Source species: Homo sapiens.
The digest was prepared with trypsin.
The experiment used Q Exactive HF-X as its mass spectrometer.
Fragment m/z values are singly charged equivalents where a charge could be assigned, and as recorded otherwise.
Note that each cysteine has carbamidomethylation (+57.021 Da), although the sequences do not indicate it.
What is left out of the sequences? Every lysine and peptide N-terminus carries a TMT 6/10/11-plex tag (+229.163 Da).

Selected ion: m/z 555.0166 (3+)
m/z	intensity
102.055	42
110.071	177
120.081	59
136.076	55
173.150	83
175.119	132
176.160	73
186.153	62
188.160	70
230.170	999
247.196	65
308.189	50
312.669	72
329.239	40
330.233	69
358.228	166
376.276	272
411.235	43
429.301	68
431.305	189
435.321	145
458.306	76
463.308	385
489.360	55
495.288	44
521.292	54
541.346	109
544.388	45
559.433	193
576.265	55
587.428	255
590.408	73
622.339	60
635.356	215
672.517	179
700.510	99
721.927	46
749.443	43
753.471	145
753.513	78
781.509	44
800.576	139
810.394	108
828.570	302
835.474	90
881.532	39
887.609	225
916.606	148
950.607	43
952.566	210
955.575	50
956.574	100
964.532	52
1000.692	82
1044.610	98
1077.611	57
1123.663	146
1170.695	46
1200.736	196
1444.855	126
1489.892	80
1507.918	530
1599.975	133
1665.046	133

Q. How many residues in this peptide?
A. 9 residues long.

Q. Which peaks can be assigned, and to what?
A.
y1+: 376.276
y2+: 463.308
y4+: 635.356
y6+: 835.474
b1+: 587.428
b2+: 700.510
b3+: 828.570
b4++: 458.306
b7+: 1200.736
a1+: 559.433
a2+: 672.517
a3+: 800.576
intact tag: 230.170

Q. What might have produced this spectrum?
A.
1. KIQSLGDSK	99%

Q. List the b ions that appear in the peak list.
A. b1, b2, b3, b4 and b7.

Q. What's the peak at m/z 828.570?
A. What appears at m/z 828.570 is b3+, namely the first 3 residues (KIQ), charge 1+.